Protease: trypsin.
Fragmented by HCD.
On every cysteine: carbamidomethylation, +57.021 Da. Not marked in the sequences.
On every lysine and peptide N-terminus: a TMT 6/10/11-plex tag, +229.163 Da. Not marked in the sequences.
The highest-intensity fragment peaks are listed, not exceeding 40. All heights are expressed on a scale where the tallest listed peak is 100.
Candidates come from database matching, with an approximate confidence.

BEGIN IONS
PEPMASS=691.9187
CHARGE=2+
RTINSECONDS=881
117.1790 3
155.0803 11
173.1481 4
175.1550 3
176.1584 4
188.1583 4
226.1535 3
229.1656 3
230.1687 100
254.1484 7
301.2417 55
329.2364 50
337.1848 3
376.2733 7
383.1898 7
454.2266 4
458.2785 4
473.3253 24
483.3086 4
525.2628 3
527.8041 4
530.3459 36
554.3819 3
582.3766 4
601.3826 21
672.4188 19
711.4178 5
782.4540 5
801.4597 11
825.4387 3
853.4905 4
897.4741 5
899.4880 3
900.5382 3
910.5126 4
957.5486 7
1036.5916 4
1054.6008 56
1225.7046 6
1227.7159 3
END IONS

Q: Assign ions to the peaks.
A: 376.2733 (y1 +K) | 473.3253 (y2 +P) | 530.3459 (y3 +G) | 601.3826 (y4 +A) | 672.4188 (y5 +A) | 801.4597 (y6 +E) | 957.5486 (y8 +GV) | 1054.6008 (y9 +P) | 527.8041 (y9++) | 329.2364 (b1 +V) | 483.3086 (b3 +PG) | 582.3766 (b4 +V) | 711.4178 (b5 +E) | 782.4540 (b6 +A) | 853.4905 (b7 +A) | 910.5126 (b8 +G) | 1036.5916 (y9-H2O) | 301.2417 (a1) | 554.3819 (a4) | 155.0803 (internal PG) | 254.1484 (internal PGV) | 383.1898 (internal PGVE) | 454.2266 (internal PGVEA) | 525.2628 (internal PGVEAA) | 230.1687 (cleaved tag)

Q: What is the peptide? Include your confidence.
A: {"VPGVEAAGPK": 0.99}

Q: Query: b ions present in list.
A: b1, b3, b4, b5, b6, b7 and b8.